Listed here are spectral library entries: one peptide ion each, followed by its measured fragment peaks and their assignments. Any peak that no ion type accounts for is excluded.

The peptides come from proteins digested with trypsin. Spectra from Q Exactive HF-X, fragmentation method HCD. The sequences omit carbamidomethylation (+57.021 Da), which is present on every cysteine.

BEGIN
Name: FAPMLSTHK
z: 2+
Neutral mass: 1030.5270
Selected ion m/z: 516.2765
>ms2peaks
#1 [104.05 12] "immonium M"
#2 [110.07 15] "immonium H"
#3 [120.08 59] "immonium F"
#4 [129.10 47] "y1-H2O"
#5 [130.09 12] "y1-NH3"
#6 [147.11 22] "y1"
#7 [173.13 5] "int. LS-CO"
#8 [183.12 7] "int. LS-H2O"
#9 [191.12 41] "a2"
#10 [201.11 25] "int. PM-CO"
#11 [201.13 4] "int. LS"
#12 [219.12 18] "b2"
#13 [229.10 19] "int. PM"
#14 [284.18 7] "y2"
#15 [398.22 14] "y7-H2O++"
#16 [407.22 100] "y7++"
#17 [442.74 5] "y8++"
#18 [472.26 13] "y4"
#19 [585.35 33] "y5"
#20 [667.33 7] "int. PMLSTH"
#21 [698.37 5] "y6-H2O"
#22 [716.39 26] "y6"
#23 [813.44 40] "y7"
END
How sure: confident, 99%

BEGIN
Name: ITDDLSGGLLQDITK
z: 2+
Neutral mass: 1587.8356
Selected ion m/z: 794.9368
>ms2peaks
#1 [129.10 7] "y1-H2O"
#2 [147.11 14] "y1"
#3 [187.15 32] "a2"
#4 [201.13 7] "int. LS"
#5 [215.14 39] "b2"
#6 [217.08 6] "int. TD"
#7 [229.12 6] "int. DL"
#8 [248.16 23] "y2"
#9 [312.16 10] "b3-H2O"
#10 [316.15 5] "int. DLS"
#11 [330.17 8] "b3"
#12 [332.11 40] "int. TDD"
#13 [344.15 8] "int. DDL"
#14 [357.18 5] "int. LQD"
#15 [361.25 18] "y3"
#16 [417.20 16] "a4"
#17 [427.19 8] "b4-H2O"
#18 [445.20 60] "b4"
#19 [476.28 28] "y4"
#20 [530.29 16] "a5"
#21 [558.29 10] "b5"
#22 [604.34 19] "y5"
#23 [717.43 24] "y6"
#24 [830.51 8] "y7"
#25 [872.45 6] "b9"
#26 [887.53 17] "y8"
#27 [944.55 58] "y9"
#28 [1013.57 4] "y10-H2O"
#29 [1031.59 100] "y10"
#30 [1144.67 19] "y11"
#31 [1259.70 14] "y12"
#32 [1374.73 28] "y13"
#33 [1475.77 7] "y14"
END
How sure: confident, 99%

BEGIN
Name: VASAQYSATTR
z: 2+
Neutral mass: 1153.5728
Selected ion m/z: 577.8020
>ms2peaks
#1 [101.07 24] "immonium Q"
#2 [143.12 54] "a2"
#3 [171.12 55] "b2"
#4 [175.12 46] "y1"
#5 [240.14 18] "b3-H2O"
#6 [258.15 25] "b3"
#7 [287.14 12] "int. SAQ"
#8 [311.18 20] "b4-H2O"
#9 [377.22 9] "y3"
#10 [404.71 14] "y7-H2O++"
#11 [535.29 67] "y5"
#12 [568.79 17] "p-H2O++"
#13 [698.36 100] "y6"
#14 [826.42 59] "y7"
#15 [897.45 33] "y8"
#16 [984.49 78] "y9"
#17 [1055.53 19] "y10"
END
How sure: confident, 99%

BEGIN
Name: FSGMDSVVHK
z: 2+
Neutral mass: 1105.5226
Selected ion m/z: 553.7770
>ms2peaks
#1 [104.05 6] "immonium M"
#2 [110.07 100] "immonium H"
#3 [120.08 52] "immonium F"
#4 [129.10 11] "y1-H2O"
#5 [130.09 4] "y1-NH3"
#6 [147.11 11] "y1"
#7 [207.12 25] "a2"
#8 [217.10 3] "b2-H2O"
#9 [235.11 11] "b2"
#10 [266.16 5] "y2-H2O"
#11 [274.12 8] "b3-H2O"
#12 [284.18 13] "y2"
#13 [292.13 6] "b3"
#14 [383.25 5] "y3"
#15 [436.73 3] "y8++"
#16 [480.24 8] "y9++"
#17 [569.35 7] "y5"
#18 [684.38 12] "y6"
#19 [815.41 3] "y7"
#20 [872.44 21] "y8"
#21 [959.47 15] "y9"
END
How sure: confident, 99%